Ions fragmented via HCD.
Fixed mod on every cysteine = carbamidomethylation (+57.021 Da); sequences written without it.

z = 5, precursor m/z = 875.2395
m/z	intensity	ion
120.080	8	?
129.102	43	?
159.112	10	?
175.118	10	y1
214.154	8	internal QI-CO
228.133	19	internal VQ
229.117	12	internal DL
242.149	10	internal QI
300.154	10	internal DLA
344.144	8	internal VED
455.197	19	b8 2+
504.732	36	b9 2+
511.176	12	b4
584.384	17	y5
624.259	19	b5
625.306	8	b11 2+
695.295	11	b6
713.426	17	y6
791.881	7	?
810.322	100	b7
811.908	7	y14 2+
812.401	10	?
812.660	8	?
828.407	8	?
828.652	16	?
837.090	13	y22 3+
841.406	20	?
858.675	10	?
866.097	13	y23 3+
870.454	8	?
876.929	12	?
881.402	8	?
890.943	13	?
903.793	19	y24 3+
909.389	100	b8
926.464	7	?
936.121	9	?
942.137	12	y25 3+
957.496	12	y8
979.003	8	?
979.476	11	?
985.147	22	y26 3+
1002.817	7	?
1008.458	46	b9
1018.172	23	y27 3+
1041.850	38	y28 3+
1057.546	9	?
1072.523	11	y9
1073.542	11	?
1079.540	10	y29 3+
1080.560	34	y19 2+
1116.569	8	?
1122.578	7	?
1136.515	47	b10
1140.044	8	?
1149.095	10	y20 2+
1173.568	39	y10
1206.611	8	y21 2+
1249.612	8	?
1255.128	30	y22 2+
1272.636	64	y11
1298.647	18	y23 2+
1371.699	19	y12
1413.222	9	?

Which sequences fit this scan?
(ac)-SEHDLADVVQIAVEDLSPDHPVVLENHVVTDEDEPALKR (confidence 99%)

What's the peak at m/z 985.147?
The peak at m/z 985.147 belongs to y26 3+, i.e. the last 26 residues (EDLSPDHPVVLENHVVTDEDEPALKR), charge 3+.